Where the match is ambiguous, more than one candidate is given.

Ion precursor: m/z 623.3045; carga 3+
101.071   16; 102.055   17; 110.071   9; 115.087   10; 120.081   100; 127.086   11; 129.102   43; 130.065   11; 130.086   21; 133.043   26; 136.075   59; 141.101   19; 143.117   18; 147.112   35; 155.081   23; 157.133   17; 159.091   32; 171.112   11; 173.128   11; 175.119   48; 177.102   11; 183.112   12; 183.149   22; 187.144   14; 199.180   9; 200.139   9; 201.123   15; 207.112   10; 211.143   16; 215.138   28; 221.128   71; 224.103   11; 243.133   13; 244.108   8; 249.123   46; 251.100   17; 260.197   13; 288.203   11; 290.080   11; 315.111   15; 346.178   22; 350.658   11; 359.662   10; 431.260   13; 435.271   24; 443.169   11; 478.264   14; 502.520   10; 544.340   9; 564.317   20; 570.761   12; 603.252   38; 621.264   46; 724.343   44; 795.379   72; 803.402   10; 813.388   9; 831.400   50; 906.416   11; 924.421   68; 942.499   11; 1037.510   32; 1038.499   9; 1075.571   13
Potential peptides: {"[Carbamidomethyl]-KC[Carbamidomethyl]STSPLLEAC[Carbamidomethyl]EFLR": "45%", "K[Carbamidomethyl]C[Carbamidomethyl]STSPLLEAC[Carbamidomethyl]EFLR": "5%"}
Identified fragments, assuming the first:
- y1, 175.119
- y2, 288.203
- y3, 435.271
- y4, 564.317
- y5, 724.343
- y6, 795.379
- y7, 924.421
- y8, 1037.510
- b5, 621.264
- b6²⁺, 359.662
- b7, 831.400
- y7-H2O, 906.416
- b5-H2O, 603.252
- b6-H2O²⁺, 350.658
- b7-H2O, 813.388
- a7, 803.402
- int PL-CO, 183.149
- int PL, 211.143
- int LE-CO, 215.138
- int LE, 243.133
- int C[Carbamidomethyl]E, 290.080
- E immonium, 102.055
- F immonium, 120.081
- C(cam) immonium, 133.043

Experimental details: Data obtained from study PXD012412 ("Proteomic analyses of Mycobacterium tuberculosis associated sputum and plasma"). The study's record names Mycobacterium tuberculosis and Homo sapiens. Conditions of this sample: extract: FASP tryptic digest. Digestion: trypsin. Acquired on Q Exactive with HCD.